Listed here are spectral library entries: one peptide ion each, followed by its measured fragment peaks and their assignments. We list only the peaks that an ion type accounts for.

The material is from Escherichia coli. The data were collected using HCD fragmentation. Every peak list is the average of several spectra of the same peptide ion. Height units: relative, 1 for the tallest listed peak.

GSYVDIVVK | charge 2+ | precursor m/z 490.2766
129.103 / 0.15 [y1-H2O]
130.087 / 0.10 [y1-NH3]
136.076 / 1.00 [imm(Y)]
145.061 / 0.06 [b2]
147.113 / 0.17 [y1]
201.124 / 0.06 [int(DI-CO)]
213.160 / 0.02 [int(IV)]
229.118 / 0.09 [int(DI)]
235.144 / 0.16 [int(YV-CO)]
246.182 / 0.17 [y2]
263.140 / 0.05 [int(YV)]
290.114 / 0.11 [b3-H2O]
308.125 / 0.03 [b3]
345.250 / 0.08 [y3]
378.166 / 0.07 [int(YVD)]
458.335 / 0.07 [y4]
573.362 / 0.24 [y5]
672.430 / 0.22 [y6]
835.495 / 0.06 [y7]
P(correct): 99%

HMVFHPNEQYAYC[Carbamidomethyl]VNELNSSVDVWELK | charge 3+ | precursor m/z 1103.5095
129.102 / 0.26 [y1-H2O]
136.076 / 0.96 [imm(Y)]
147.113 / 0.29 [y1]
260.197 / 0.39 [y2]
269.106 / 0.43 [b2]
515.244 / 0.24 [b4]
560.755 / 0.59 [b9^2+]
575.320 / 0.73 [y4]
624.311 / 0.25 [a5]
642.284 / 0.77 [b10^2+]
652.303 / 0.63 [b5]
674.396 / 0.28 [y5]
677.803 / 1.00 [b11^2+]
759.336 / 0.48 [b12^2+]
789.419 / 0.27 [y6]
839.349 / 0.34 [b13^2+]
839.850 / 0.39 [b13^2+ isotope]
975.521 / 0.46 [y8]
1010.437 / 0.28 [b16^2+]
1062.545 / 0.38 [y9]
1176.587 / 0.63 [y10]
1289.674 / 0.40 [y11]
1354.599 / 0.32 [b11]
1517.662 / 0.31 [b12]
P(correct): 99%

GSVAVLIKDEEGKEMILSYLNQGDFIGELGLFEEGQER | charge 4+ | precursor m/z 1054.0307
304.163 / 0.10 [y2]
396.228 / 0.07 [b5-H2O]
414.239 / 0.12 [b5]
415.158 / 0.08 [int(NQGD)]
432.223 / 0.07 [y3]
489.244 / 0.32 [y4]
509.312 / 0.09 [b6-H2O]
527.323 / 0.14 [b6]
618.288 / 0.29 [y5]
640.407 / 0.12 [b7]
747.330 / 0.45 [y6]
850.455 / 0.08 [b16^2+]
894.399 / 0.75 [y7]
906.996 / 0.09 [b17^2+]
1007.486 / 0.26 [y8]
1012.570 / 0.06 [b10]
1023.539 / 0.06 [b19-NH3^2+]
1032.046 / 0.08 [b19^2+]
1046.505 / 0.07 [y9-H2O]
1064.507 / 1.00 [y9]
1088.585 / 0.09 [b20^2+]
1145.610 / 0.10 [b21^2+]
1177.594 / 0.25 [y10]
1209.635 / 0.07 [b22^2+]
1295.662 / 0.26 [b24^2+]
1306.638 / 0.10 [y11]
1360.690 / 0.07 [b25-NH3^2+]
1363.658 / 0.57 [y12]
1369.207 / 0.14 [b25^2+]
1476.740 / 0.10 [y13]
1518.776 / 0.09 [b28^2+]
P(correct): 99%

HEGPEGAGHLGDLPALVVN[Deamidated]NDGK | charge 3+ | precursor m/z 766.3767
110.071 / 1.00 [imm(H)]
129.102 / 0.27 [y1-H2O]
130.087 / 0.15 [y1-NH3]
147.113 / 0.27 [y1]
204.135 / 0.18 [y2]
239.115 / 0.17 [a2]
267.109 / 0.30 [b2]
319.161 / 0.10 [y3]
433.205 / 0.16 [y4]
436.687 / 0.17 [b9^2+]
548.232 / 0.25 [y5]
579.252 / 0.33 [b12^2+]
635.795 / 0.11 [b13^2+]
647.305 / 0.17 [y6]
735.304 / 0.23 [b8]
P(correct): 90%
Also possible: HEGPEGAGHLGDLPALVVNN[Deamidated]DGK (10%)